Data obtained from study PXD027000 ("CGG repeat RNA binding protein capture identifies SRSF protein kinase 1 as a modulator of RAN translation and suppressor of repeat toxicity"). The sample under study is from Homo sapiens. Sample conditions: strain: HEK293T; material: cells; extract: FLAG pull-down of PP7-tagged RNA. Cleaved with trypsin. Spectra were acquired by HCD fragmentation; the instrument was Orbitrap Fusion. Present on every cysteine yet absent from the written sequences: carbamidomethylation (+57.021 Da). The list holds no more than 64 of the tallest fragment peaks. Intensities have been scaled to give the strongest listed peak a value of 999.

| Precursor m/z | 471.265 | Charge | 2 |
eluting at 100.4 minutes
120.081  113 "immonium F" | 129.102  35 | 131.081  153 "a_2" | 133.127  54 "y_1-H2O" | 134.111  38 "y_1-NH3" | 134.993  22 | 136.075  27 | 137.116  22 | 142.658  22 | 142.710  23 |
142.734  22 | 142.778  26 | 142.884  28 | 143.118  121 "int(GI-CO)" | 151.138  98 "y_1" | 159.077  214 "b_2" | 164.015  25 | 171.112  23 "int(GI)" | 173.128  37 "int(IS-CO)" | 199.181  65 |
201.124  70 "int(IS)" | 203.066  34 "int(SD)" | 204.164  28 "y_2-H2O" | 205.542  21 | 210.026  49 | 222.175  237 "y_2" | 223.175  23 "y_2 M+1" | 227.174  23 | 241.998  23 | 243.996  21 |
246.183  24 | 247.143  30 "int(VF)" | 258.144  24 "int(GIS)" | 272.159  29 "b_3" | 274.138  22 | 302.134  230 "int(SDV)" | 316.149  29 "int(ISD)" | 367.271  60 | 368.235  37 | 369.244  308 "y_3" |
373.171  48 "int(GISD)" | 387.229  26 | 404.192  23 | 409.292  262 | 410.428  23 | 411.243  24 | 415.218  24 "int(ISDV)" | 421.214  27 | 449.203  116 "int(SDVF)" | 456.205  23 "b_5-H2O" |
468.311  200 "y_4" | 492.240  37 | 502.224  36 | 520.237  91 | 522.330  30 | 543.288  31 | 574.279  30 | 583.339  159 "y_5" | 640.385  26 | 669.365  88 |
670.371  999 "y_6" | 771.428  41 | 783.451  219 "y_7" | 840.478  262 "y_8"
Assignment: TGISDVFAK(+4.03)
How sure: 99%
Molecular formula: C42H64[2H]4N10O14; Monoisotopic mass: 940.5168 Da; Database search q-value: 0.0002; Source protein: Nucleolin (NCL, P19338); Organism: Homo sapiens; Residues whose order the peaks leave open: none